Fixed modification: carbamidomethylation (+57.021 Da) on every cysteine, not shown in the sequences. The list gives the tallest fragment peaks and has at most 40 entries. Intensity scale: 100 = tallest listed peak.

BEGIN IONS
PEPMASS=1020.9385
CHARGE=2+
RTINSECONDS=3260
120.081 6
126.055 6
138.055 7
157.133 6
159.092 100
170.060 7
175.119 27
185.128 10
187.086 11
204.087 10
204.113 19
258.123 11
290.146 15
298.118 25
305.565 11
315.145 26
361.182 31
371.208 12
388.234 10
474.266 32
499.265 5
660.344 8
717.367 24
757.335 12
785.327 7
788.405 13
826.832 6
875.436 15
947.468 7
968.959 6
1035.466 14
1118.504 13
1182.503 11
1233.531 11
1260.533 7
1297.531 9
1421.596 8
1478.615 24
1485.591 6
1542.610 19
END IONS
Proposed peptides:
- LAWQGGMDM(ox)CSAGWLADR - confident, 99%
Monoisotopic mass: 2039.8652 Da | Mass error: -1.3 ppm | Intensity explained: 75% | Bond coverage: 15 of 17 | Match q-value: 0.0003 | Protein match: Aggrecan core protein (Acan, Q61282) | Position in protein: 288-305 | Organism: Mus musculus | Neutral mass: 2039.862 Da | Peptide ends: one end was not made by the enzyme | Stretches of unproven order: L1-A2, G6-M7
Fragment ions: 159.092 (imm(W)), 474.266 (y4), 361.182 (y3), 175.119 (y1), 315.145 (int. WQ), 717.367 (y6), 1478.615 (y14-CH4SO), 1542.610 (y14), 290.146 (y2), 875.436 (y8), 1035.466 (y9), 788.405 (y7), 1118.504 (y10-CH4SO), 371.208 (b3), 258.123 (int. AW), 1233.531 (y11-CH4SO), 1182.503 (y10), 185.128 (b2), 1297.531 (y11), 1421.596 (y13-CH4SO), 660.344 (y5), 157.133 (a2), 1485.591 (y13), 826.832 (y15-H2O 2+), 499.265 (b4)

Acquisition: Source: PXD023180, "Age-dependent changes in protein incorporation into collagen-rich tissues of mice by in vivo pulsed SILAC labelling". The sample is from Mus musculus. Sample details: treatment: pulsed SILAC heavy lysine diet. The enzyme used for digestion was trypsin. The fragments were produced by HCD.